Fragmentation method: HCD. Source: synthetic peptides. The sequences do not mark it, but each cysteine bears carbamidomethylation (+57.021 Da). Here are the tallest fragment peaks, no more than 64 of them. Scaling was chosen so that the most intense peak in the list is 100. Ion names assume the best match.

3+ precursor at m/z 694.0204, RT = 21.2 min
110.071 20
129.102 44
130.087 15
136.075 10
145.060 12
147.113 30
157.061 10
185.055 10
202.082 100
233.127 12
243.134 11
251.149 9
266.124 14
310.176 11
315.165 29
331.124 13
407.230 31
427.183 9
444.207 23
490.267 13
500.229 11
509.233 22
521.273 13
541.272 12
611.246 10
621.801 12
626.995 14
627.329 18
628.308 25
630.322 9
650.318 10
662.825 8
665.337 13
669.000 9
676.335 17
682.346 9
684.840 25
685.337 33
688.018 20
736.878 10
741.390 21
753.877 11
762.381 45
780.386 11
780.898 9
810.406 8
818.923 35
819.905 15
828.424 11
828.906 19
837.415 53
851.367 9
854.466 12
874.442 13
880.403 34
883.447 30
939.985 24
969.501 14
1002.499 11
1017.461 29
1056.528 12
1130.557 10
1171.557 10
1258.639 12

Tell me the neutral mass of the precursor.
With 1.00728 as the proton mass, (m/z − 1.00728) × 3 = 2079.039 Da.

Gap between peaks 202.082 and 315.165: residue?
The interval measures 113.083 and matches leucine or isoleucine (L/I), residue mass 113.084.

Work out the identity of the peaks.
y1 = 147.113 | y2 = 310.176 | y3 = 407.230 | y4 = 521.273 | y5 = 650.318 | y7 = 880.403 | y8 = 1017.461 | y8(2+) = 509.233 | y9 = 1130.557 | y10 = 1258.639 | y12(2+) = 762.381 | y13(2+) = 818.923 | y14(2+) = 883.447 | y15(2+) = 939.985 | y15(3+) = 626.995 | b2 = 202.082 | b3 = 315.165 | b4 = 444.207 | b13(2+) = 780.386 | b14(2+) = 837.415 | y1-18 = 129.102 | y1-17 = 130.087 | y8-18(2+) = 500.229 | y11-18(2+) = 684.840 | y11-17(2+) = 685.337 | y12-17(2+) = 753.877 | y13-17(2+) = 810.406 | y14-18(2+) = 874.442 | b2-17 = 185.055 | b4-17 = 427.183 | b6-18 = 676.335 | b14-17(2+) = 828.906 | parent-18(3+) = 688.018 | LE internal = 243.134 | IH internal = 251.149 | HQ internal = 266.124 | imm H = 110.071 | imm Y = 136.075 | y15(3+)+i = 627.329

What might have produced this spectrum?
#1 SNLEIHQKIHTEENPYK: almost certain